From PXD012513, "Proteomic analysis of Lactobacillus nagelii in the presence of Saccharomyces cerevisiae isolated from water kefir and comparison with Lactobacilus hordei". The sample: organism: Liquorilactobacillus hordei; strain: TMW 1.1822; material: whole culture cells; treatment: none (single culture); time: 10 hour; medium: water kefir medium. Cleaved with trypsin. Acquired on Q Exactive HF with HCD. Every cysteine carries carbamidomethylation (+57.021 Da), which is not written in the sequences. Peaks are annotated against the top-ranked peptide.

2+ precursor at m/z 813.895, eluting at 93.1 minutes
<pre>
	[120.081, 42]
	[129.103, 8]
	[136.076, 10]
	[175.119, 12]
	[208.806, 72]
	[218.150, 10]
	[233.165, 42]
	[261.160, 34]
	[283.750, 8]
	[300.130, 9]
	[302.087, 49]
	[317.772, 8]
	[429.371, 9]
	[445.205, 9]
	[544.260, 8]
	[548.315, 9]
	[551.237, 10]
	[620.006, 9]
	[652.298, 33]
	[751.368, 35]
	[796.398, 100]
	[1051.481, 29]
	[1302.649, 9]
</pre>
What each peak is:
m/z 120.081: imm. F
m/z 129.103: y1-H2O
m/z 233.165: a2
m/z 261.160: b2
m/z 445.205: b4-H2O
m/z 652.298: y5
m/z 751.368: y6
m/z 1051.481: y8
Proposed sequence: IFDSLNWVTQM(ox)EK - 90%
Calculated monoisotopic mass: 1625.7759 Da
Bond coverage: 4 of 12
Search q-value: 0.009
Protein match: Pyruvate carboxylase (BSQ49_07335, A0A3Q8CDK1)
Position in protein: 640-652
Protein's organism: Liquorilactobacillus hordei
Measured neutral mass: 1625.775 Da
Residues whose order the peaks leave open: I1-F2, D3-L5, N6-W7, T9-K13